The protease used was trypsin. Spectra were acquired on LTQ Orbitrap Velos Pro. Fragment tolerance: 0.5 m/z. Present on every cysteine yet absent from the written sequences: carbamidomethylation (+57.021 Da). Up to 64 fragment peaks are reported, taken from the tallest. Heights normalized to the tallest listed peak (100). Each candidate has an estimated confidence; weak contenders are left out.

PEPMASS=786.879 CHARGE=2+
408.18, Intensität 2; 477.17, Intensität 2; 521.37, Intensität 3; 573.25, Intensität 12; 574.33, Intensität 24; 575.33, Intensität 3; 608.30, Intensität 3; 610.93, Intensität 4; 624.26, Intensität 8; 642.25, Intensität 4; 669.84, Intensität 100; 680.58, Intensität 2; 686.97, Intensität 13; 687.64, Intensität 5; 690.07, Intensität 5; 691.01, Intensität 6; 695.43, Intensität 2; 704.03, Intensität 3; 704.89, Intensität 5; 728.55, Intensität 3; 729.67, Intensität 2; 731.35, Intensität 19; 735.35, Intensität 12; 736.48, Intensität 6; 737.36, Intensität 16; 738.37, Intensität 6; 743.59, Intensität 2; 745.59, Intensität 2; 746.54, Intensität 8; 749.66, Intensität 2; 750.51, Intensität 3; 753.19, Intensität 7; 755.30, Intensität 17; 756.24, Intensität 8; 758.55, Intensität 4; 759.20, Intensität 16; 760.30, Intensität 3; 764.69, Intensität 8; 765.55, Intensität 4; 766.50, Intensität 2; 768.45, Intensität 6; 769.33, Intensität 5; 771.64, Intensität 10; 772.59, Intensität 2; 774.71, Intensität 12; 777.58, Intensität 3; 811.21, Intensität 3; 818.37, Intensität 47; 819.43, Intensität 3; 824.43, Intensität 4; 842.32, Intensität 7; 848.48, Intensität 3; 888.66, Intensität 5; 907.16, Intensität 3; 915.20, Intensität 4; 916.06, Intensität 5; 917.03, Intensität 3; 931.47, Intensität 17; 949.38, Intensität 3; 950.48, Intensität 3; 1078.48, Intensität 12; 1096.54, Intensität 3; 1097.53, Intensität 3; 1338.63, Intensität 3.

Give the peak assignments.
y_6+ 731.35
y_7+ 818.37
y_8+ 931.47
y_9+ 1078.48
y_11+ 1338.63
y_11++ 669.84
b_5+ 642.25
b_6+ 755.30
b_7+ 842.32
b_4-H2O+ 477.17
b_5-H2O+ 624.26
b_6-H2O+ 737.36
b_7-H2O+ 824.43
b_6-H2O+ isotope 738.37
b_6+ isotope 756.24
y_7+ isotope 819.43

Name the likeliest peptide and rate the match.
* SFPYFISPEQAMR | very high, 99%

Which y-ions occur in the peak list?
y6, y7, y8, y9 and y11.